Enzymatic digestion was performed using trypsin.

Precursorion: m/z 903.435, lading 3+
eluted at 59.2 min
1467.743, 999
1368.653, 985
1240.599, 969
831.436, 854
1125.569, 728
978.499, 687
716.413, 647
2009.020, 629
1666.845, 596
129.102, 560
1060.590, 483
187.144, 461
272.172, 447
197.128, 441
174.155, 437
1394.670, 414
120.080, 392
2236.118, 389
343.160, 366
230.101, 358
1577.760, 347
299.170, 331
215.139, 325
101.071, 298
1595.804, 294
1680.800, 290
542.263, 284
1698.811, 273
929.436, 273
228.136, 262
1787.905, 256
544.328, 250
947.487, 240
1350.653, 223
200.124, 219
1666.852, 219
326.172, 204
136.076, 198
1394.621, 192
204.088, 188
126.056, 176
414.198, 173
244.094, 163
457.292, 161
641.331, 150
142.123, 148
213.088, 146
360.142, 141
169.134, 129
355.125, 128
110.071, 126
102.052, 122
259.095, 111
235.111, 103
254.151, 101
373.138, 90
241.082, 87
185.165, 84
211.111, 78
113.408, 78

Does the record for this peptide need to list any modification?
Nope.

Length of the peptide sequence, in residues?
Number of residues: 24.

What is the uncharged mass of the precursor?
2707.283 Da, calculated as (m/z − 1.00728) × 3.

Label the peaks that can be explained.
1467.743 -> y13, 1368.653 -> y12, 1240.599 -> y11, 831.436 -> y8, 1125.569 -> y10, 978.499 -> y9, 716.413 -> y7, 2009.020 -> y18, 1666.845 -> y15, 187.144 -> a2, 272.172 -> y2, 197.128 -> b2-H2O, 120.080 -> immonium F, 2236.118 -> y20, 1577.760 -> y14-H2O, 215.139 -> b2, 101.071 -> immonium Q, 1595.804 -> y14, 929.436 -> b8, 228.136 -> int. NI, 544.328 -> y5, 947.487 -> y17²⁺, 1350.653 -> y12-H2O, 326.172 -> b3-H2O, 244.094 -> int. EN, 457.292 -> y4, 360.142 -> int. TEE, 355.125 -> int. EEN-H2O, 259.095 -> int. EE, 373.138 -> int. EEN, 241.082 -> int. EE-H2O

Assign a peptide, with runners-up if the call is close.
LTEENIDNLAQVQDFFDATSGKPR - strong, 90%

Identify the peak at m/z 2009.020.
You are looking at y18 at m/z 2009.020, which corresponds to the last 18 residues (DNLAQVQDFFDATSGKPR), charge 1+.

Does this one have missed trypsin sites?
None present.

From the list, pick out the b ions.
b2 and b8.

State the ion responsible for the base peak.
The annotation at m/z 1467.743 is y13, which stands for the last 13 residues (VQDFFDATSGKPR), charge 1+.